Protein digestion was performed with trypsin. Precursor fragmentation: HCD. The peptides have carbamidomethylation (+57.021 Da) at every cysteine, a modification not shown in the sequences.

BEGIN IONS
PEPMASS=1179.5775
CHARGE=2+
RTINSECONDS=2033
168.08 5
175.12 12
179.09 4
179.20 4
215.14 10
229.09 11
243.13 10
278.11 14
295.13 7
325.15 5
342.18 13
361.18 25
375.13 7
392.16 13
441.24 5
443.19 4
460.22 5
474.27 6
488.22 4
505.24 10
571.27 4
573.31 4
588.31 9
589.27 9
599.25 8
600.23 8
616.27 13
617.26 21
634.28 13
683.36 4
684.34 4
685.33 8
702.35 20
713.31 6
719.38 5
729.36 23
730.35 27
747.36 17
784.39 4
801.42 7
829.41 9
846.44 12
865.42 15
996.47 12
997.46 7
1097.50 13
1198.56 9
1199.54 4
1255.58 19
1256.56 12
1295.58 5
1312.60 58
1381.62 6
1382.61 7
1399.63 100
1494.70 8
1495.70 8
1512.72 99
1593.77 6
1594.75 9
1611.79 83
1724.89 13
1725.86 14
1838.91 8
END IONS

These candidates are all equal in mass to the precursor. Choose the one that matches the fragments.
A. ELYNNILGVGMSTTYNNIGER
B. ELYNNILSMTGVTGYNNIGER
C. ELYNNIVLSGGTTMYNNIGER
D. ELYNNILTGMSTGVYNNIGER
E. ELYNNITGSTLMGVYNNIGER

It's C: ELYNNIVLSGGTTMYNNIGER.

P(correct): 99%
Matched peaks:
175.12  y(1)
361.18  y(3)
474.27  y(4)
588.31  y(5)
702.35  y(6)
865.42  y(7)
996.47  y(8)
1097.50  y(9)
1198.56  y(10)
1255.58  y(11)
1312.60  y(12)
1399.63  y(13)
1512.72  y(14)
1611.79  y(15)
1724.89  y(16)
1838.91  y(17)
243.13  b(2)
634.28  b(5)
747.36  b(6)
846.44  b(7)
684.34  y(6)-H2O
685.33  y(6)-NH3
1295.58  y(12)-NH3
1381.62  y(13)-H2O
1382.61  y(13)-NH3
1494.70  y(14)-H2O
1495.70  y(14)-NH3
1593.77  y(15)-H2O
1594.75  y(15)-NH3
616.27  b(5)-H2O
617.26  b(5)-NH3
729.36  b(6)-H2O
730.35  b(6)-NH3
829.41  b(7)-NH3
215.14  a(2)
229.09  internal NN
278.11  internal YN
342.18  internal NNI
392.16  internal YNN
441.24  internal NNIV
505.24  internal LYNN